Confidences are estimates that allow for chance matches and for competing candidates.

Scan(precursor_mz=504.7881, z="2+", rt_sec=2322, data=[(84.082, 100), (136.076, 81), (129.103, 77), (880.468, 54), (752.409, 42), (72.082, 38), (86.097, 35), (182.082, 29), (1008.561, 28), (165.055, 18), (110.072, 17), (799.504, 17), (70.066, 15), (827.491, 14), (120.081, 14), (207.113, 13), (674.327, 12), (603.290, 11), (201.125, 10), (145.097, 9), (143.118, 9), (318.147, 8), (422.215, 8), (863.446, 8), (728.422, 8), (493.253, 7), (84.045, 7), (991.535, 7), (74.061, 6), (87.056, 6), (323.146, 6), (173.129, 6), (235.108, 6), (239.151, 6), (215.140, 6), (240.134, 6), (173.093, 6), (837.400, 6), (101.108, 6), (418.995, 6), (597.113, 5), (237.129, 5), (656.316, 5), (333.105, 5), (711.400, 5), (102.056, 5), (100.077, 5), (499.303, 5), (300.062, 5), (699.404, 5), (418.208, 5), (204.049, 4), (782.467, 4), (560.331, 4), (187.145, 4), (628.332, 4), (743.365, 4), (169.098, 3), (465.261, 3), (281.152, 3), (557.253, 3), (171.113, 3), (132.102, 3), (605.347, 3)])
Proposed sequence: KQFRPAVY
Probability: 99%
PTMs: none
Elemental formula: C48H73N13O11
Calculated mass: 1007.5553 Da
Share of listed intensity explained: 54%
Source protein: Uridine diphosphate glucose pyrophosphatase NUDT14 (NUDT14, O95848)
Position in protein: 59-66
Residues the ladder does not order: P5-A6
Explained peaks: 70.066 imm. P | 72.082 imm. V | 84.045 imm. Q-NH3 | 84.082 imm. K-NH3 | 101.108 a_1 | 120.081 imm. F | 136.076 imm. Y | 182.082 y_1 | 239.151 b_2-H2O | 240.134 b_2-NH3 | 281.152 y_2 | 560.331 b_4 | 605.347 y_5 | 711.400 b_6-NH3 | 728.422 b_6 | 752.409 y_6 | 827.491 b_7 | 863.446 y_7-NH3 | 880.468 y_7 | 1008.561 parent

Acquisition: Species: Homo sapiens. Experimental condition: extract: MHC class I immunoprecipitated peptides. Protease treatment was omitted before the peptides were measured. Spectra from orbitrap.